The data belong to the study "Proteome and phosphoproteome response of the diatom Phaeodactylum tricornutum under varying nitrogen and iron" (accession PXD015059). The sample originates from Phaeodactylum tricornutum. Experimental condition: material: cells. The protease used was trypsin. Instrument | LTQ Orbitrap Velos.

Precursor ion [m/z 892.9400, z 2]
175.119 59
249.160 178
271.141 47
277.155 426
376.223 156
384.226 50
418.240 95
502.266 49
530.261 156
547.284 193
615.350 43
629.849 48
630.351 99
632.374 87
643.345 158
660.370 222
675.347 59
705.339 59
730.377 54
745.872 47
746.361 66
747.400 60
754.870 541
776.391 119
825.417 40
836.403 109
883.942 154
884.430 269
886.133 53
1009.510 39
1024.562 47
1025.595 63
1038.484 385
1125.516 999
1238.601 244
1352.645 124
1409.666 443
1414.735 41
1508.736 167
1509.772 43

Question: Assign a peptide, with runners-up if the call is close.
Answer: LYVGNLSFDTQEGSVR
Probability correct: 0.99

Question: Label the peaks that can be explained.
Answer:
- y1, 175.119
- a2, 249.160
- internal VGN, 271.141
- b2, 277.155
- b3, 376.223
- internal VGNL, 384.226
- y4, 418.240
- b5-NH3, 530.261
- b5, 547.284
- a6, 632.374
- b6-NH3, 643.345
- b6, 660.370
- y6, 675.347
- y13++, 705.339
- b7-NH3, 730.377
- y14-H2O++, 745.872
- y14-NH3++, 746.361
- b7, 747.400
- y14++, 754.870
- y7, 776.391
- y15++, 836.403
- precursor-H2O++, 883.942
- precursor-NH3++, 884.430
- y9, 1038.484
- y10, 1125.516
- b11, 1238.601
- y12, 1352.645
- y13, 1409.666
- y14, 1508.736

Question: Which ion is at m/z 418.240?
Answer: The peak at m/z 418.240 is y4: the last 4 residues (GSVR), charge 1+.